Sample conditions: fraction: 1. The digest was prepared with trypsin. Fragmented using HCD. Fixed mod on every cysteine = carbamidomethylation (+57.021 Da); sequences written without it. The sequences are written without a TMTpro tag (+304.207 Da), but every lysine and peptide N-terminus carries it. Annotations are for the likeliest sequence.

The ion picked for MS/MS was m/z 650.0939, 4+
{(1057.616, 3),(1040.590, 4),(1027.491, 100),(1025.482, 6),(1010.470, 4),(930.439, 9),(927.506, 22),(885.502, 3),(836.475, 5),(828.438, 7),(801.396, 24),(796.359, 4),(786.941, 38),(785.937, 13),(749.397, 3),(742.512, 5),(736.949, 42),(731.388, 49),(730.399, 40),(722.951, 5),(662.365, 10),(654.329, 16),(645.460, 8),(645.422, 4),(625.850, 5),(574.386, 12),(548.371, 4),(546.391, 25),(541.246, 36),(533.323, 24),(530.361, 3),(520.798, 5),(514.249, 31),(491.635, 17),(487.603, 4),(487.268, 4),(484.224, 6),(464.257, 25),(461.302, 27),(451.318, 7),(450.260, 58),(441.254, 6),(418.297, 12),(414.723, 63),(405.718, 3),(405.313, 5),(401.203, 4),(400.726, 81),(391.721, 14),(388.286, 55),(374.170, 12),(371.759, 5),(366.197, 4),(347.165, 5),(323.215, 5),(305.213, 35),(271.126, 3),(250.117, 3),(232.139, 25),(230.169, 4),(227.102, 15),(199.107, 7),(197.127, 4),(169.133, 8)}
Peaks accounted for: 232.139 y2; 347.165 y3; 484.224 y4; 541.246 y5; 271.126 y5++; 654.329 y6; 801.396 y7; 401.203 y7++; 930.439 y8; 1027.491 y9; 514.249 y9++; 730.399 y10++; 487.268 y10+++; 786.941 y11++; 836.475 y12++; 418.297 b1; 533.323 b2; 662.365 b3; 1025.482 b6; 785.937 b8++; 1010.470 y9-NH3; 731.388 b4-H3PO4; 828.438 b5-H3PO4; 927.506 b6-H3PO4; 1040.590 b7-H3PO4; 736.949 b8-H3PO4++; 169.133 int PV-CO; 197.127 int PV; 199.107 int PE-CO; 227.102 int PE; 374.170 int PEF; 530.361 int KP; 546.391 int LK; 645.460 int VLK; 742.512 int PVLK; 305.213 whole tag; 487.603 y10+++ isotope
Sequence: LDES(ph)PVLKPEFIGHDGR
Reliability: 95%
PTMs: phosphorylation on S4
Monoisotopic mass: 2596.3547 Da
Error: -3.2 ppm
Cleavages seen: 14 of 16